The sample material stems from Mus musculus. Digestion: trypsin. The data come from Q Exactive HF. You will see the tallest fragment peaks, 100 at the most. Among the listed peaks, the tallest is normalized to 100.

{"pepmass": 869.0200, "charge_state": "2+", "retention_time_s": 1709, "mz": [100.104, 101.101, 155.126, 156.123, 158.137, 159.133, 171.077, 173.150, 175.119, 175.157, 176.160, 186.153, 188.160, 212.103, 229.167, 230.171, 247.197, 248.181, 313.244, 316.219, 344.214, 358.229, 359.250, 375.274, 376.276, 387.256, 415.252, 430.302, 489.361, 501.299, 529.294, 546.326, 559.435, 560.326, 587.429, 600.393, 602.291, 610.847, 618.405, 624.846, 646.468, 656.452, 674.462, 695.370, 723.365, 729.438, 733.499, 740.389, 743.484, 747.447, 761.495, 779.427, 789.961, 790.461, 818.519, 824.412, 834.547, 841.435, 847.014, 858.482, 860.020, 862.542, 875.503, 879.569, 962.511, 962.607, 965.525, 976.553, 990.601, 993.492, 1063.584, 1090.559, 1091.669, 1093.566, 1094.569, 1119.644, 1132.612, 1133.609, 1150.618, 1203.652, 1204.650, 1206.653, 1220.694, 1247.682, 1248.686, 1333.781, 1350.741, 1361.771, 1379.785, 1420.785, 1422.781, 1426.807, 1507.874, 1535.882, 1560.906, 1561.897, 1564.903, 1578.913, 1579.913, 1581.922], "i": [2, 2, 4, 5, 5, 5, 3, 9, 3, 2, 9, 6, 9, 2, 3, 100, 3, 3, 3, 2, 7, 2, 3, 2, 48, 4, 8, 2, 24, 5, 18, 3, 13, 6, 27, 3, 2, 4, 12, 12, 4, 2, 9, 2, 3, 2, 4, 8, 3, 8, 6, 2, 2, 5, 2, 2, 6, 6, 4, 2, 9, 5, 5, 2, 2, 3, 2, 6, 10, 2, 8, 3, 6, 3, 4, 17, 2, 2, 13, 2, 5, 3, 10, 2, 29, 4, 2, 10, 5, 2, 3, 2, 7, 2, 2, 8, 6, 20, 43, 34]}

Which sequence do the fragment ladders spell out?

A precursor at m/z 869.0200 with charge 2+ means a neutral mass of 1736.025 Da.

Take water plus a proton (19.018) as the start and read the y series from the C-terminus:
y1 376.276: +357.258 = K(+229.16)
y2 489.361: +113.085 = L/I
y3 618.405: +129.044 = E
y4 747.447: +129.042 = E
y5 875.503: +128.056 = Q
y6 976.553: +101.050 = T
y7 1063.584: +87.031 = S
y8 1150.618: +87.034 = S
Remaining mass between the last y ion and MH+: 586.41 = K(+229.16) with the terminal +229.16

b ions: N-terminus first, starting mass one proton (1.007):
b1 587.429: +586.422 = K(+229.16) with the terminal +229.16
b2 674.462: +87.033 = S
b3 761.495: +87.033 = S
b4 862.542: +101.047 = T
b5 990.601: +128.059 = Q
b6 1119.644: +129.043 = E
b7 1248.686: +129.042 = E
b8 1361.771: +113.085 = L/I
Final b -> MH+ less water: 357.25 = K(+229.16)

The matching sequence is (+229.16)-K(+229.16)SSTQEEIK(+229.16), which has a calculated mass of 1736.029 Da. Note that the steps do not separate L from I.

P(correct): 90%
Fragment matches:
mz,ion
376.276,y1
489.361,y2
618.405,y3
747.447,y4
875.503,y5
976.553,y6
1063.584,y7
1150.618,y8
587.429,b1
674.462,b2
761.495,b3
862.542,b4
990.601,b5
1119.644,b6
560.326,b6^2
1248.686,b7
624.846,b7^2
1361.771,b8
359.250,y1-NH3
600.393,y3-H2O
729.438,y4-H2O
858.482,y5-NH3
1132.612,y8-H2O
656.452,b2-H2O
743.484,b3-H2O
559.435,a1
646.468,a2
733.499,a3
834.547,a4
962.607,a5
1220.694,a7
1333.781,a8
860.020,parent-H2O^2
230.171,intact tag
1133.609,y8-H2O M+1